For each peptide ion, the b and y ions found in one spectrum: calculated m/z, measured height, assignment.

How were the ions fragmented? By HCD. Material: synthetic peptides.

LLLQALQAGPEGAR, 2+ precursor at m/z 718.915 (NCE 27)
175.119;7[y1]  227.175;82[b2]  246.156;3[y2]  303.178;15[y3]  340.259;21[b3]  393.199;2[y8^2]
432.220;1[y4]  449.741;2[y9^2]  468.318;15[b4]  485.259;1[y10^2]  529.273;30[y5]  539.355;39[b5]
549.289;15[y11^2]  586.294;100[y6]  605.831;30[y12^2]  652.439;16[b6]  657.331;78[y7]  662.373;2[y13^2]
780.498;7[b7]  785.390;67[y8]  851.535;10[b8]  898.474;53[y9]  908.556;3[b9]  969.511;58[y10]
1097.570;30[y11]  1210.654;15[y12]

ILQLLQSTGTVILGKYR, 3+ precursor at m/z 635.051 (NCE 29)
175.119;6[y1]  227.175;49[b2]  318.695;3[y5^2]  338.182;4[y2]  355.234;90[b3]  375.237;3[y6^2]
424.771;2[y7^2]  466.277;7[y3]  468.318;25[b4]  475.295;2[y8^2]  503.806;8[y9^2]  523.299;35[y4]
554.330;32[y10^2]  581.402;6[b5]  597.846;50[y11^2]  636.383;30[y5]  661.875;77[y12^2]  718.417;100[y13^2]
749.467;25[y6]  774.959;94[y14^2]  796.493;1[b7]  838.988;86[y15^2]  848.535;11[y7]  895.530;18[y16^2]
949.583;6[y8]  1006.604;19[y9]  1107.652;12[y10]  1194.684;30[y11]  1322.743;10[y12]  1435.827;4[y13]
1437.868;1[b14]

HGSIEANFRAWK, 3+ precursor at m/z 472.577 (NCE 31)
147.113;60[y1]  195.088;85[b2]  262.627;9[b5^2]  282.120;27[b3]  333.192;15[y2]  354.203;6[y5^2]
395.204;78[b4]  404.229;10[y3]  411.224;15[y6^2]  446.743;45[y7^2]  506.752;50[b9^2]  511.264;26[y8^2]
524.246;90[b5]  542.270;43[b10^2]  560.330;18[y4]  567.806;20[y9^2]  595.283;30[b6]  611.322;20[y10^2]
635.310;66[b11^2]  639.833;100[y11^2]  707.399;36[y5]  709.326;12[b7]  821.442;56[y6]  892.479;60[y7]
1021.521;47[y8]  1083.533;4[b10]

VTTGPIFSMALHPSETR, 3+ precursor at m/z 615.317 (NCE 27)
175.119;1[y1]  201.123;27[b2]  276.167;10[y2]  295.151;3[y5^2]  359.193;3[b4]  363.680;3[y6^2]
455.741;2[y8^2]  492.241;2[y4]  521.261;3[y9^2]  564.777;14[y10^2]  589.294;40[y5]  638.311;43[y11^2]
694.853;9[y12^2]  726.353;21[y6]  743.380;59[y13^2]  771.890;55[y14^2]  822.414;100[y15^2]  839.437;6[y7]
872.938;29[y16^2]  910.474;8[y8]  1041.515;5[y9]  1128.547;10[y10]  1275.615;6[y11]